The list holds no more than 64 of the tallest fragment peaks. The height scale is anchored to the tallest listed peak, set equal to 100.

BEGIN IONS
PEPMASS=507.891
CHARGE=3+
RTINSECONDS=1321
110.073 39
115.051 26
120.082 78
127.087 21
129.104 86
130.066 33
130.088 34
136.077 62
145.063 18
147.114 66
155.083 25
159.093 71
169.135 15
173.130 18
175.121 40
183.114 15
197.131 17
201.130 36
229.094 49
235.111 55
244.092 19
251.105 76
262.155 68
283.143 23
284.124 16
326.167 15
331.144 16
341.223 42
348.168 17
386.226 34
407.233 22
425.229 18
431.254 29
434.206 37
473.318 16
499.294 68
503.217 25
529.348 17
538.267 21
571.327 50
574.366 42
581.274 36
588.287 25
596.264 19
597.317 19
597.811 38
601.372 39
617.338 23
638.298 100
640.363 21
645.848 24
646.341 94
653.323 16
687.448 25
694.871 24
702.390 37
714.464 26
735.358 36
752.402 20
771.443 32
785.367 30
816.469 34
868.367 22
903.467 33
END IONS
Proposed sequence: GSWWHC[+57.0215]NSC[+57.0215]SLK (0.75)
Labelled peaks: y1 +K at 147.11; y7 at 868.37; y8²⁺ +H at 503.22; y9²⁺ +W at 596.26; b2 +GS at 145.06; b3 +W at 331.14; y1-H2O at 129.10; y1-NH3 at 130.09; immonium H at 110.07; immonium W at 159.09

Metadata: The sample was taken from Homo sapiens. Conditions of this sample: strain: HK-2; material: cells. Protease: trypsin. The fragmentation method was HCD, and the measurements were made on Q Exactive.